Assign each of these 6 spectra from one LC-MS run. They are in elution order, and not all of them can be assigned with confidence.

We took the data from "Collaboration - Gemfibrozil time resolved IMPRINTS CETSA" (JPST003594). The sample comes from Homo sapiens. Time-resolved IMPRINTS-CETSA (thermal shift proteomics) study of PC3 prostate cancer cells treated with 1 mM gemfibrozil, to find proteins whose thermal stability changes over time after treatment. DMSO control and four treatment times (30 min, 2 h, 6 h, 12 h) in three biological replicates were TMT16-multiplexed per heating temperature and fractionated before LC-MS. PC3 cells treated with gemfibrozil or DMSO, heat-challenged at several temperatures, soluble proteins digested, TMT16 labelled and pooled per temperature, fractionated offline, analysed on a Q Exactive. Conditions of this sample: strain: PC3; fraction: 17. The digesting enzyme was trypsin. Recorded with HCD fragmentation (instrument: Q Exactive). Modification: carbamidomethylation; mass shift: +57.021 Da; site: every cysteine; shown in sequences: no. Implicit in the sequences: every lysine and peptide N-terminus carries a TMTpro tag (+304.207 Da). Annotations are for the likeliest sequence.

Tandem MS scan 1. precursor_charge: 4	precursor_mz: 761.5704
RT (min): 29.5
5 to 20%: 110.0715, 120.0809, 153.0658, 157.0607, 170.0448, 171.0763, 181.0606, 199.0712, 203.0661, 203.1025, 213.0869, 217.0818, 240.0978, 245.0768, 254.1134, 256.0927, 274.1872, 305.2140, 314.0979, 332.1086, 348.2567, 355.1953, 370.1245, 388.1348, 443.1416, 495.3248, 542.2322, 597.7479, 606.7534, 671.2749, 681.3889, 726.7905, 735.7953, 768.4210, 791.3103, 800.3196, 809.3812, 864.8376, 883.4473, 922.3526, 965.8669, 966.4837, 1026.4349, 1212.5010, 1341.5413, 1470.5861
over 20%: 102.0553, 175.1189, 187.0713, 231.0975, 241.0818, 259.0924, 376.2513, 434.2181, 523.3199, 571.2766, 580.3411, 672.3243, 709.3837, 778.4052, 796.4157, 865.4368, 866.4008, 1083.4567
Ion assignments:
709.38: b4
580.34: b3
376.25: b1
102.06: imm. E
523.32: b2
571.28: y4
672.32: y5
796.42: b5
1083.46: y9
434.22: y3
175.12: y1
241.08: internal EE-H2O
866.40: y7
187.07: internal GE
259.09: internal EE
865.44: b6-H2O
231.10: internal TE
778.41: b5-H2O
1212.50: y10
120.08: imm. F
542.23: y9^2+
681.39: a4
809.38: y6
245.08: internal DE
203.07: internal SD
883.45: b6
1341.54: y11
965.87: y16^2+
348.26: a1
110.07: imm. H
213.09: internal TE-H2O
1026.43: y8
274.19: y2
199.07: internal ES-H2O
203.10: internal TE-CO
217.08: internal ES
332.11: internal ESD
726.79: y12-H2O^2+
735.80: y12^2+
966.48: b7-H2O
370.12: internal EEE-H2O
495.32: a2
597.75: y10-H2O^2+
606.75: y10^2+
800.32: y13^2+
671.27: y11^2+
388.13: internal EEE
314.10: internal ESD-H2O
305.21: tag ion
864.84: y14^2+
768.42: a5
1470.59: y12
791.31: y13-H2O^2+
922.35: y15^2+
Candidate: AFGESSTESDEEEEEGCGHTHCVR
Probability correct: 99%
Lower-ranked matches: none in contention
Precursor mass error: -0.1 ppm

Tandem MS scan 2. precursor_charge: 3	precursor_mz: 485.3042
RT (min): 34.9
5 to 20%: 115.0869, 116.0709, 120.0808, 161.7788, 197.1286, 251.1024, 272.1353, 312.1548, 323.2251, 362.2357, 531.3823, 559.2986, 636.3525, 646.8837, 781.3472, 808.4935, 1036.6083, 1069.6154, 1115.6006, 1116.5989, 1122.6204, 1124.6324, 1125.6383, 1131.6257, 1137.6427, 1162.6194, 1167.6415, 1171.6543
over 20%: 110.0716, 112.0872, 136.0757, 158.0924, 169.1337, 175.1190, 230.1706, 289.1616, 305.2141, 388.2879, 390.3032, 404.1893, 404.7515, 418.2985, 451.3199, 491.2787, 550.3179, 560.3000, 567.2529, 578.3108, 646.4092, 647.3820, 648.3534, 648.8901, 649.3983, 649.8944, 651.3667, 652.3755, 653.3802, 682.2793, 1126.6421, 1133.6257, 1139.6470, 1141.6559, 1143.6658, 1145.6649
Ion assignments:
175.12: y1
404.75: y4^2+
418.30: b1
305.21: tag ion
646.41: b3
158.09: y1-NH3
112.09: imm. R-NH3
390.30: a1
1036.61: y6
531.38: b2
808.49: y4
Candidate: ILDSNKR
Probability correct: 80%
Lower-ranked matches: another sequence or form (prob. 20%)

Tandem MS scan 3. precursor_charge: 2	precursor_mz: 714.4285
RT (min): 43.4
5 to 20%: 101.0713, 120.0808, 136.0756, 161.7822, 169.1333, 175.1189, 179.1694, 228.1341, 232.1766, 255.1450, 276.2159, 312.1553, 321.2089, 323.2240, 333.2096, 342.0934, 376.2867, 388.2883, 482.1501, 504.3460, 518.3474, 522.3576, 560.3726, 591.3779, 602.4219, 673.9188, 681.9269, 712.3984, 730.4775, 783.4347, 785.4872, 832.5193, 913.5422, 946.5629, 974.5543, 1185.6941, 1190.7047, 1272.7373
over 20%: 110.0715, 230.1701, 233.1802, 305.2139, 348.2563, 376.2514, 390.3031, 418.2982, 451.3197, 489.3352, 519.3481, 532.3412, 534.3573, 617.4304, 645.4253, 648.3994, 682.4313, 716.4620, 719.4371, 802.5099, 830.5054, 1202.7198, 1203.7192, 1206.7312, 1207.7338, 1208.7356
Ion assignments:
532.34: b2
418.30: b1
305.21: tag ion
451.32: y1
682.43: precursor-CH4SO^2+
645.43: b3
716.46: b4
719.44: y4-CH4SO
390.30: a1
648.40: y3-CH4SO
830.51: b5
617.43: a3
534.36: y2-CH4SO
802.51: a5
504.35: a2
946.56: y6-CH4SO
783.43: y4
832.52: y5-CH4SO
712.40: y3
913.54: b6-CH4SO
Candidate: LNIANM[Oxidation]K
Probability correct: 99%
Lower-ranked matches: none in contention
Precursor mass error: -2.7 ppm

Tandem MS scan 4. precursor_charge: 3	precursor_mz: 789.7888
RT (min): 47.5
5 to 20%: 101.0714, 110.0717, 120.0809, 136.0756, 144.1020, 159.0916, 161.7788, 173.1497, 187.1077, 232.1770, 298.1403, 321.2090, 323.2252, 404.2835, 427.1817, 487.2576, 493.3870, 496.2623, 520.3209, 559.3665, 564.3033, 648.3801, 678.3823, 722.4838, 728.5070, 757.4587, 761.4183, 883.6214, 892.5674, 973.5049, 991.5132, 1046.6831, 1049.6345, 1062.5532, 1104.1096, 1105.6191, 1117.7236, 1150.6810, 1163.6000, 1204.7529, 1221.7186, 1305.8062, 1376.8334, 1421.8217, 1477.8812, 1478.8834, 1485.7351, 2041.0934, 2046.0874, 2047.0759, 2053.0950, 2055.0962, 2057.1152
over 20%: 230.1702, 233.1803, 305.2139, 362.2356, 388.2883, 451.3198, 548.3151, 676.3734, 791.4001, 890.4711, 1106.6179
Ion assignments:
791.40: b4
451.32: y1
305.21: tag ion
362.24: b1
548.32: b2
890.47: b5
676.37: b3
159.09: imm. W
991.51: b6
520.32: a2
883.62: y2
136.08: imm. Y
1163.60: b8
1305.81: y6
1062.55: b7
1046.68: y3
1204.75: y5
101.07: imm. Q
648.38: a3
1117.72: y4
973.50: b6-H2O
1478.88: y8 isotope
1376.83: y7
559.37: y4^2+
1477.88: y8
Candidate: GWQDVTATSAYKK
Probability correct: 99%
Lower-ranked matches: none in contention
Precursor mass error: +1.3 ppm

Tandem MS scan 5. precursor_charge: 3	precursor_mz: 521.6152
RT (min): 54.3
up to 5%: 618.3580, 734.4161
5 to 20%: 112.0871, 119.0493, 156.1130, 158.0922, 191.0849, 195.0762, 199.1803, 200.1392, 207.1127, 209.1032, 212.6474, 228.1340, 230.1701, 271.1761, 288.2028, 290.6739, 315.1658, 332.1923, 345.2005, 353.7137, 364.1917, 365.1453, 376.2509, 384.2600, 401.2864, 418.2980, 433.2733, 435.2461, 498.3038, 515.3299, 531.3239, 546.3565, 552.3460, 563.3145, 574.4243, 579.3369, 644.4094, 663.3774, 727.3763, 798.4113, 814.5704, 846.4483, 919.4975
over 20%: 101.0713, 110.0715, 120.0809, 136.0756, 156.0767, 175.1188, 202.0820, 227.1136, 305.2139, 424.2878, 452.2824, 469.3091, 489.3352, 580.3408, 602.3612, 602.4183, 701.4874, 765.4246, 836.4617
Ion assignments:
452.28: b1
580.34: b2
602.36: y5
136.08: imm. Y
175.12: y1
765.42: y6
836.46: y7
424.29: a1
305.21: tag ion
202.08: internal SN
101.07: imm. Q
120.08: imm. F
515.33: y4
315.17: internal SNL
271.18: y2-NH3
727.38: b3
552.35: a2
288.20: y2
158.09: y1-NH3
663.38: b3-CH4SO
401.29: y3
919.50: y8-CH4SO
365.15: internal YSN
498.30: y4-NH3
563.31: b2-NH3
200.14: internal NL-CO
798.41: b4
112.09: imm. R-NH3
228.13: internal NL
384.26: y3-NH3
734.42: b4-CH4SO
Candidate: FQM[Oxidation]AYSNLLR
Probability correct: 99%
Lower-ranked matches: none in contention
Precursor mass error: -0.6 ppm

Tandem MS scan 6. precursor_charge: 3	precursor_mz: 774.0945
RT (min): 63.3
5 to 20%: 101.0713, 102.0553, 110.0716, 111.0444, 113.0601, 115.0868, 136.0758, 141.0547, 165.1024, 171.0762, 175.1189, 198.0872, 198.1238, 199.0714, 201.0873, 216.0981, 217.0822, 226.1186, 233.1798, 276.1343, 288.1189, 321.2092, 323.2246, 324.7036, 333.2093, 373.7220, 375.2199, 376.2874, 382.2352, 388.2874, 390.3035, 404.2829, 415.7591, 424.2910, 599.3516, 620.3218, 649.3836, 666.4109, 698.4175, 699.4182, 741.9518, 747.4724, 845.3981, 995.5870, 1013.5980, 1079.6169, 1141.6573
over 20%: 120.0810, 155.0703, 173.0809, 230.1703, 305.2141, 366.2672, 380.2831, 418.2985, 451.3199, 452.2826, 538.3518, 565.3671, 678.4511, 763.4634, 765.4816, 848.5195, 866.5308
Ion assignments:
120.08: imm. F
763.46: y4
538.35: y2
565.37: b2
451.32: y1
418.30: b1
678.45: b3
305.21: tag ion
848.52: b5-H2O
866.53: b5
765.48: b4
747.47: b4-H2O
226.12: internal PQ
276.13: internal FQ
666.41: y3
101.07: imm. Q
382.24: y4^2+
390.30: a1
198.09: internal QS-H2O
649.38: y3-NH3
217.08: internal SE
201.09: internal EA
102.06: imm. E
1013.60: b6
199.07: internal SE-H2O
198.12: internal PQ-CO
995.59: b6-H2O
216.10: internal QS
1141.66: b7
288.12: internal SEA
373.72: y4-NH3^2+
324.70: y3-H2O^2+
Candidate: IFLSTFQSEAEPQSK
Probability correct: 99%
Lower-ranked matches: none in contention
Precursor mass error: +0.4 ppm